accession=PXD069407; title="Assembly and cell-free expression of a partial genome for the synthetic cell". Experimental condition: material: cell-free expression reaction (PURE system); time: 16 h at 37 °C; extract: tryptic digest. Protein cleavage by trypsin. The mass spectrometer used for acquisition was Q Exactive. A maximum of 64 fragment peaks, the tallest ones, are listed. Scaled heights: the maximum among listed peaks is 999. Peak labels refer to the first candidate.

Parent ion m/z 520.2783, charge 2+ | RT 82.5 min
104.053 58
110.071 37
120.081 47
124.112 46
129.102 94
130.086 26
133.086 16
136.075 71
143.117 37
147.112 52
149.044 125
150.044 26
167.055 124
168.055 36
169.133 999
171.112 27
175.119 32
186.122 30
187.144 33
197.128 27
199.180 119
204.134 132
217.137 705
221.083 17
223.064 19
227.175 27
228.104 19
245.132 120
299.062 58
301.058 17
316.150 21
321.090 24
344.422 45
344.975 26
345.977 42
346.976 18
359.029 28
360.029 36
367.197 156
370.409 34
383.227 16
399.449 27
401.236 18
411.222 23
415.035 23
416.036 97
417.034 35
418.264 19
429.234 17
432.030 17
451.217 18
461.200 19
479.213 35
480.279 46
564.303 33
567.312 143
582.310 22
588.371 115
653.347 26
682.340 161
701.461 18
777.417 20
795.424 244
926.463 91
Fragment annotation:
m/z 147.112: y1
m/z 204.134: y2
m/z 367.197: y3
m/z 480.279: y4
m/z 567.312: y5
m/z 682.340: y6
m/z 795.424: y7
m/z 926.463: y8
m/z 245.132: b2
m/z 129.102: y1-H2O
m/z 130.086: y1-NH3
m/z 186.122: y2-H2O
m/z 777.417: y7-H2O
m/z 217.137: a2
m/z 316.150: int(LN[Deamidated]S)
m/z 429.234: int(LN[Deamidated]SL)
m/z 479.213: int(N[Deamidated]SLY)
m/z 104.053: immonium M
m/z 136.075: immonium Y
Top candidate: LMLN[Deamidated]SLYGK (near certain, 99%)
Modified residues: deamidation on N4; Elemental formula: C47H78N10O14S; Theoretical neutral mass: 1038.5420 Da; Mass error: +0.1 ppm; Intensity explained: 45%; Backbone bonds with an ion: 8 of 8; Protein: DNA polymerase (2, P03680); Position in protein: 384-392; Precursor neutral mass: 1038.542 Da